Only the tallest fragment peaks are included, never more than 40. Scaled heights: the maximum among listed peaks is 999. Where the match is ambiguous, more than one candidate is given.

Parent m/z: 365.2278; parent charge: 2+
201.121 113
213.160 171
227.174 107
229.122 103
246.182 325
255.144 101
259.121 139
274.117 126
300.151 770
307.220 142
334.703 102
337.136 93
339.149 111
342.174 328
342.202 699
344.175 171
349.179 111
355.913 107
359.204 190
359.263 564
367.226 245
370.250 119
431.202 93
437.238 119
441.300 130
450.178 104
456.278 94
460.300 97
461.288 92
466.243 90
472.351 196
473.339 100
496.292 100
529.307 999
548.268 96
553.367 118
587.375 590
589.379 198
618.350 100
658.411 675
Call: AADLIVK
Confidence: 99%
Mods: none
Formula: C33H60N8O10
Calculated monoisotopic mass: 728.4432 Da
Backbone bonds with an ion: 5 of 6
Protein match: TPR repeat-containing protein P27G11.02 (SPAP27G11.02, Q9P7N6)
Species: Schizosaccharomyces pombe
Explained peaks: y2 at 246.18 | internal DLI at 342.20 | y3 at 359.26 | y4 at 472.35 | y5 at 587.38 | y6 at 658.41

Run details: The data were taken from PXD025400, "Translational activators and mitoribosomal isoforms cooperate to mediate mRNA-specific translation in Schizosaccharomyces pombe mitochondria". The sample material stems from Schizosaccharomyces pombe 927. Digestion protease: trypsin. Measurements were performed with timsTOF Pro as the instrument.